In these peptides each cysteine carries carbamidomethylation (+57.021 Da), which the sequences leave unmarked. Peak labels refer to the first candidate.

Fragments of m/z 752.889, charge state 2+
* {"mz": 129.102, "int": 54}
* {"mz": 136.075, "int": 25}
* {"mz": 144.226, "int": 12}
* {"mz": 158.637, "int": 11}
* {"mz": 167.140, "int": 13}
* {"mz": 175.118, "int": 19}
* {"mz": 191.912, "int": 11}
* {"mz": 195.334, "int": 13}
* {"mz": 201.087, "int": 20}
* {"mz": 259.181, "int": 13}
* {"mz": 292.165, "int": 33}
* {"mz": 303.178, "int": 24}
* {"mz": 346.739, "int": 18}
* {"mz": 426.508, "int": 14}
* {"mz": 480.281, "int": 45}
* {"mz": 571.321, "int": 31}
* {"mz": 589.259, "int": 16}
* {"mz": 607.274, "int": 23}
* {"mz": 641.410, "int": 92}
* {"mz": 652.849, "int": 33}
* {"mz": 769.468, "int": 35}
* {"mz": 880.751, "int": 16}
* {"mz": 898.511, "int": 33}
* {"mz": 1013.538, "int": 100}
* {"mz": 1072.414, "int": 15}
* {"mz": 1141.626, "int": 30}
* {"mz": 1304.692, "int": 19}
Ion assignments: 136.075 = immonium Y, 175.118 = y1, 201.087 = b2, 292.165 = int(YK), 303.178 = y3, 571.321 = y10++, 589.259 = b5-H2O, 607.274 = b5, 641.410 = y6, 652.849 = y11++, 769.468 = y7, 898.511 = y8, 1013.538 = y9, 1141.626 = y10, 1304.692 = y11
Call: AEYKDEQPLKGAR
Chance of being right: 0.99
Intensity explained: 69%; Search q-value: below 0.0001; Protein match: Adenosylhomocysteinase (ahcY, A5FJK3); Taxon: Flavobacterium johnsoniae

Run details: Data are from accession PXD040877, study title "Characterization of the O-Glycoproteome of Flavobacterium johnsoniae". The biological material was derived from Flavobacterium johnsoniae UW101. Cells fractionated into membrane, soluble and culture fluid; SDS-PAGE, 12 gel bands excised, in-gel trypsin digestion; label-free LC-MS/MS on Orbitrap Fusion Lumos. Experimental condition: strain: UW101; extract: SDS-PAGE gel bands, trypsin digest. Enzyme used for proteolysis: trypsin. Note that the instrument was Orbitrap Fusion Lumos.